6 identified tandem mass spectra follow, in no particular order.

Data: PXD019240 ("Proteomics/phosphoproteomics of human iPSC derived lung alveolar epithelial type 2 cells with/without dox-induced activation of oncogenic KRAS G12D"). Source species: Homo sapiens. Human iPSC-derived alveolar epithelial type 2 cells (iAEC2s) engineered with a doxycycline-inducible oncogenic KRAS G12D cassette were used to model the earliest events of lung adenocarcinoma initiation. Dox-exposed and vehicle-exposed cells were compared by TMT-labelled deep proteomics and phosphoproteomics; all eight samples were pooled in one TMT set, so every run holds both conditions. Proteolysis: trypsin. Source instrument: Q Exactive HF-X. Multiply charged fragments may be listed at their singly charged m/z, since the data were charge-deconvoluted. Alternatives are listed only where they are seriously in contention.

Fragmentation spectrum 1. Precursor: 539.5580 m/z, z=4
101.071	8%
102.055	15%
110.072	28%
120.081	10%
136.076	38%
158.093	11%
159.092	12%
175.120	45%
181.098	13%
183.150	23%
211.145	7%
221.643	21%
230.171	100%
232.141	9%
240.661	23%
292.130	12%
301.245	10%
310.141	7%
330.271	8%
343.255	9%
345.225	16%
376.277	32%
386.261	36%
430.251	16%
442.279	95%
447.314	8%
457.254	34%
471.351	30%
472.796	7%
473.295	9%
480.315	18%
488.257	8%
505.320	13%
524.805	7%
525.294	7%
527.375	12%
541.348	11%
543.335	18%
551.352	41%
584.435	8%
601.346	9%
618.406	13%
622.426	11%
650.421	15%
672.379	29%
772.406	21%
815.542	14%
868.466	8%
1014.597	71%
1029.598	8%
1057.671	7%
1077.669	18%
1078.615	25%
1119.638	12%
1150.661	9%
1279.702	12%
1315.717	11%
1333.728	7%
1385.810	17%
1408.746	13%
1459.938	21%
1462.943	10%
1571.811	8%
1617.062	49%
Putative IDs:
#1 [TMT6plex]-AELEIQK[TMT6plex]DALEPGQR | 90%
Monoisotopic mass: 2154.2050 Da | Precursor mass error: -1.0 ppm | Explained intensity: 24% | Bond coverage: 6 of 14
Peak identities: {"101.071": "Imm-Q", "102.055": "Imm-E", "158.093": "y1-NH3", "175.120": "y1", "230.171": "tag ion", "430.251": "b2", "457.254": "y4", "543.335": "b3", "672.379": "b4", "1385.810": "b8"}

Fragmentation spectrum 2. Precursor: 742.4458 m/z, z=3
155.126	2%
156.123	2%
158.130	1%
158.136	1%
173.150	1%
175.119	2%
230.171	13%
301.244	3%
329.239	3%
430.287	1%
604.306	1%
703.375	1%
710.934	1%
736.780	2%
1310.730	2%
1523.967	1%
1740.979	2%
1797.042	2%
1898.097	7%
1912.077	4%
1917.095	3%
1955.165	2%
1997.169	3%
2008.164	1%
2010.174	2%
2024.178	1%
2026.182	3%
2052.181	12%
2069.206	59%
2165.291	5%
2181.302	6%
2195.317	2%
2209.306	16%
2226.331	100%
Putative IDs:
#1 [TMT6plex]-VTQK[TMT6plex]SYK[TMT6plex]VSTSGPR | 90%
Monoisotopic mass: 2224.3148 Da | Precursor mass error: +0.3 ppm | Explained intensity: 10% | Bond coverage: 6 of 13
Peak identities: {"175.119": "y1", "230.171": "tag ion", "301.244": "a1", "329.239": "b1", "430.287": "b2", "604.306": "y6", "703.375": "y7", "1310.730": "y10"}

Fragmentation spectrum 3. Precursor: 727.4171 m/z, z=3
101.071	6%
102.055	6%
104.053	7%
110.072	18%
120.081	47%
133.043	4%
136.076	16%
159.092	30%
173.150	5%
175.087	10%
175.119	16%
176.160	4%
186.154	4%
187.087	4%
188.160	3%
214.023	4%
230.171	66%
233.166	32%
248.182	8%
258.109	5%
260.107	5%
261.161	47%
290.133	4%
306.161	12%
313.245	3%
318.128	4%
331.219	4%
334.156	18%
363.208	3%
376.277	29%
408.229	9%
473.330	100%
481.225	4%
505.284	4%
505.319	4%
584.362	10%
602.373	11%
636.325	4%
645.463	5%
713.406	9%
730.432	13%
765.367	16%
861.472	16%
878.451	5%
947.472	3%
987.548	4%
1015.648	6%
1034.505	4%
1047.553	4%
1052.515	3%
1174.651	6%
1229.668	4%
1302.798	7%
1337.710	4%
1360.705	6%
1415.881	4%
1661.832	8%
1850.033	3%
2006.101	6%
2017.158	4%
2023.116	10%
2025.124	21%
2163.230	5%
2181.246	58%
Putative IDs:
#1 [TMT6plex]-TSSMEISSILQELK[TMT6plex]R | 90%
Monoisotopic mass: 2179.2288 Da | Precursor mass error: +0.3 ppm | Explained intensity: 21% | Bond coverage: 9 of 14
Peak identities: {"101.071": "Imm-Q", "102.055": "Imm-E", "104.053": "Imm-M", "175.119": "y1", "230.171": "tag ion", "331.219": "b1", "505.284": "b3", "636.325": "b4", "645.463": "y3", "765.367": "b5", "878.451": "b6", "947.472": "b7-H2O", "1015.648": "y6", "1034.505": "b8-H2O", "1052.515": "b8", "1302.798": "y9", "1415.881": "y10", "1850.033": "y14"}

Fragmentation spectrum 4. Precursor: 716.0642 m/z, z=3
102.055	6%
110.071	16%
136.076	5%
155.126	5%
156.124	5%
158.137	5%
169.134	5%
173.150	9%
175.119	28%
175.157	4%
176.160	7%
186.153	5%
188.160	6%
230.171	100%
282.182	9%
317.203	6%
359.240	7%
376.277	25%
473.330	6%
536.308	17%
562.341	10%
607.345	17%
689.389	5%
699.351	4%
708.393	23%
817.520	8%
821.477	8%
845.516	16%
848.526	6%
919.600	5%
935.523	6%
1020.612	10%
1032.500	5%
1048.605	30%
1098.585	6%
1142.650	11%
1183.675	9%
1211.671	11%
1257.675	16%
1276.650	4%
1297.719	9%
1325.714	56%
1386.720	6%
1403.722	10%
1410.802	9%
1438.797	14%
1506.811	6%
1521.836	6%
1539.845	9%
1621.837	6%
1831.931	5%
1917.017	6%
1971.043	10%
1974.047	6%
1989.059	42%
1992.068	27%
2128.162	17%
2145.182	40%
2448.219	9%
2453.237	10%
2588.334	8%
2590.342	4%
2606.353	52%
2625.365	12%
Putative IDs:
#1 [TMT6plex]-SSSK[TMT6plex]AEYNLTAC[Carbamidomethyl]K[TMT6plex] | 99%
Monoisotopic mass: 2145.1708 Da | Precursor mass error: -0.0 ppm | Explained intensity: 45% | Bond coverage: 9 of 12
Peak identities: {"102.055": "Imm-E", "136.076": "Imm-Y", "230.171": "tag ion", "317.203": "b1", "376.277": "y1", "536.308": "y2", "607.345": "y3", "708.393": "y4", "821.477": "y5", "848.526": "b4", "935.523": "y6", "1020.612": "a6", "1048.605": "b6", "1098.585": "y7", "1183.675": "a7", "1211.671": "b7", "1297.719": "a8", "1325.714": "b8", "1410.802": "a9", "1438.797": "b9", "1521.836": "b10-H2O", "1539.845": "b10"}

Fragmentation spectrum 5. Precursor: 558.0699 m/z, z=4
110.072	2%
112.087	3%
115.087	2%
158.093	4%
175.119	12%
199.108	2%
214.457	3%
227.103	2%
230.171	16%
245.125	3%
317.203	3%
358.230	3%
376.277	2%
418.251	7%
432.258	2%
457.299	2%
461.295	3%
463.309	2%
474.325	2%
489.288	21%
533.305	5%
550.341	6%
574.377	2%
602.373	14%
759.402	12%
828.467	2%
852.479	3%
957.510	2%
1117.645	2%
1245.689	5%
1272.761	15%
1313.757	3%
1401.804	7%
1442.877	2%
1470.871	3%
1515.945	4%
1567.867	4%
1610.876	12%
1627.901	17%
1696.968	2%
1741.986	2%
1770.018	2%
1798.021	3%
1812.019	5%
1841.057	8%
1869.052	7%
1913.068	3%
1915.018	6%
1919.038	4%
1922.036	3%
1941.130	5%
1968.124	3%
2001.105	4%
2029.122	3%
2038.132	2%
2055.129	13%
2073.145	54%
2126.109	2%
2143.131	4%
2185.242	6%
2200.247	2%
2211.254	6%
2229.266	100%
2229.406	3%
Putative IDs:
#1 [TMT6plex]-STALPEEK[TMT6plex]RPETAVSR | 99%
Monoisotopic mass: 2228.2530 Da | Precursor mass error: -1.1 ppm | Explained intensity: 65% | Bond coverage: 12 of 15
Peak identities: {"112.087": "Imm-R-NH3", "158.093": "y1-NH3", "175.119": "y1", "230.171": "tag ion", "245.125": "y2-NH3", "317.203": "b1", "418.251": "b2", "432.258": "y4", "461.295": "a3", "489.288": "b3", "533.305": "y5", "574.377": "a4", "602.373": "b4", "759.402": "y7", "828.467": "b6", "957.510": "b7", "1272.761": "y9", "1401.804": "y10", "1442.877": "a9", "1470.871": "b9", "1610.876": "y12-NH3", "1627.901": "y12", "1696.968": "b11", "1770.018": "a12", "1798.021": "b12", "1812.019": "y14", "1841.057": "a13", "1869.052": "b13", "1913.068": "y15", "1968.124": "b14", "2038.132": "b15-NH3", "2229.266": "precursor"}

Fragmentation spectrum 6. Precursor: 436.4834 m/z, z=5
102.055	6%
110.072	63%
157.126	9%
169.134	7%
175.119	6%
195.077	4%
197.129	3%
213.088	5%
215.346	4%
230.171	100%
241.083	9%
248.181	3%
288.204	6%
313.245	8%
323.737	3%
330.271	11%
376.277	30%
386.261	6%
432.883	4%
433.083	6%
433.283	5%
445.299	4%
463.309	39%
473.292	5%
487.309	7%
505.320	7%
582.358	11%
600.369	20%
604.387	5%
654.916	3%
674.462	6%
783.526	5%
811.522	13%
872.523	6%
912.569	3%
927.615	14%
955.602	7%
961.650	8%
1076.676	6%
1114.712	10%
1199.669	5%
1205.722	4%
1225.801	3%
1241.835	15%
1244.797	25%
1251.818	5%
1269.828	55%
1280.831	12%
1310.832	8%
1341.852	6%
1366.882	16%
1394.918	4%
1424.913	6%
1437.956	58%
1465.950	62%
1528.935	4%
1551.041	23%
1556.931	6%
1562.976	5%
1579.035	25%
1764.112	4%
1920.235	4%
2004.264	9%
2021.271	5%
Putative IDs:
#1 [TMT6plex]-SK[TMT6plex]HTK[TMT6plex]PVIHSK[TMT6plex] | 99%
Monoisotopic mass: 2177.3820 Da | Precursor mass error: -0.6 ppm | Explained intensity: 68% | Bond coverage: 9 of 10
Peak identities: {"110.072": "Imm-H", "169.134": "int(PV-CO)", "197.129": "int(PV)", "230.171": "tag ion", "376.277": "y1", "432.883": "precursor-H2O^5", "433.083": "precursor-NH3^5", "433.283": "precursor-NH3^5+i", "445.299": "y2-H2O", "463.309": "y2", "582.358": "y3-H2O", "600.369": "y3", "674.462": "b2", "783.526": "a3", "811.522": "b3", "912.569": "b4", "1241.835": "a5", "1251.818": "b5-H2O", "1269.828": "b5", "1366.882": "b6", "1437.956": "a7", "1465.950": "b7", "1551.041": "a8", "1579.035": "b8"}